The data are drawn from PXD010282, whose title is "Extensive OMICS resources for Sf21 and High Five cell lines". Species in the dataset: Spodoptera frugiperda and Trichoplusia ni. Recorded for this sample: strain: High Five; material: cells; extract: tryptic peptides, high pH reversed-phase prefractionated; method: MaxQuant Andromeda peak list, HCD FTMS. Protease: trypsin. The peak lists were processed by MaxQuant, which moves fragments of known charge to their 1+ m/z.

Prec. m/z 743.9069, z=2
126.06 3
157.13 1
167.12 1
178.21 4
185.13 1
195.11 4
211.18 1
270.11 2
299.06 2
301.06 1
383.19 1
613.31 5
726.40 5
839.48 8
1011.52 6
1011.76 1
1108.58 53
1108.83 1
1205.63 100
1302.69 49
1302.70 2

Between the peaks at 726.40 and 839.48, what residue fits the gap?
Observed difference: 113.08. Matching residue: leucine or isoleucine (L/I). Residue mass: 113.08.

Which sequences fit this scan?
ALPPPGDILGAFYR (very strong)

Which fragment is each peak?
613.31 → y5
726.40 → y6 +L
839.48 → y7 +I
1011.52 → y9 +GD
1108.58 → y10 +P
1205.63 → y11 +P
1302.69 → y12 +P
185.13 → b2 +AL
167.12 → b2-H2O
157.13 → a2
195.11 → PP internal
270.11 → PGD internal
383.19 → PGDI internal

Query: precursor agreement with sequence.
Theoretical m/z = 743.9063, thus error = +0.8 ppm.